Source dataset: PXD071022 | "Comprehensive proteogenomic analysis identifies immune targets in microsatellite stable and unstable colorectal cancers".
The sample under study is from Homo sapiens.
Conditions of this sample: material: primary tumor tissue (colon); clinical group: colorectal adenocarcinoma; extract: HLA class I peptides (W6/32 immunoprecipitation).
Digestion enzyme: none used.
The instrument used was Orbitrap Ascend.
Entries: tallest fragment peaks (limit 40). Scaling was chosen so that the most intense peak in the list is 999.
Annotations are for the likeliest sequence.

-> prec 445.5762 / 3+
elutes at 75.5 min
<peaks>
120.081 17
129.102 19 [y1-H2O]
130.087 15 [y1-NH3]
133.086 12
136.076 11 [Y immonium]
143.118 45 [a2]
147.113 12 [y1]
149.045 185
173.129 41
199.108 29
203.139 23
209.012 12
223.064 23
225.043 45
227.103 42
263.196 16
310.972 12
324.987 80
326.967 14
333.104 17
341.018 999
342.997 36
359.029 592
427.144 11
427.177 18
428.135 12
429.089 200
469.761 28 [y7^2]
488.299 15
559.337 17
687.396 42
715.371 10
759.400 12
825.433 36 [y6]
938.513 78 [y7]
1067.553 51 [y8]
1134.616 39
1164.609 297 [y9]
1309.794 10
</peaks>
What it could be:
* AVPEIMDRIYK (0.99)
Mods: none
Calculated monoisotopic mass: 1333.7064 Da
Explained intensity: 19%
Cleavages seen: 5 of 10
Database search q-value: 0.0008